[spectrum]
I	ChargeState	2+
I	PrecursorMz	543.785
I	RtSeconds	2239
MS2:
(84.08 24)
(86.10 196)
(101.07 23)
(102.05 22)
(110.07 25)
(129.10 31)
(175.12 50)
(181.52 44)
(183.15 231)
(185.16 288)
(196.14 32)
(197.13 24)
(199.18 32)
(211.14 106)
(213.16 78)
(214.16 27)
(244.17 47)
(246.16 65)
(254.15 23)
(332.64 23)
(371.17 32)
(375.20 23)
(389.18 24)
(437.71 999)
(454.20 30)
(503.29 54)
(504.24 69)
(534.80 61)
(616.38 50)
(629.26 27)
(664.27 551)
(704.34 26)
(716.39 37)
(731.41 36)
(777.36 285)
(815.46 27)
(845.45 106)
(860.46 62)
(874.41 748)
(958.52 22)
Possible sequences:
- LVPLC(+57.02)EEAR	near certain
Chemical formula: C46H79N13O15S
Monoisotopic mass: 1085.5539 Da
Intensity explained: 82%
Cleavages seen: 7 of 8
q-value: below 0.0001
Annotation: 86.10 immonium L/I, 102.05 immonium E, 175.12 y1, 183.15 internal PL-CO, 185.16 a2, 197.13 internal VP, 211.14 internal PL, 213.16 b2, 246.16 y2, 332.64 y5(2+), 371.17 internal PLC(+57.02), 375.20 y3, 389.18 y6(2+), 437.71 y7(2+), 504.24 y4, 629.26 internal PLC(+57.02)EE, 664.27 y5, 777.36 y6, 874.41 y7

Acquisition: Material from Toxoplasma gondii ME49 was analysed. Proteolysis: trypsin. Note that the instrument was Orbitrap Eclipse.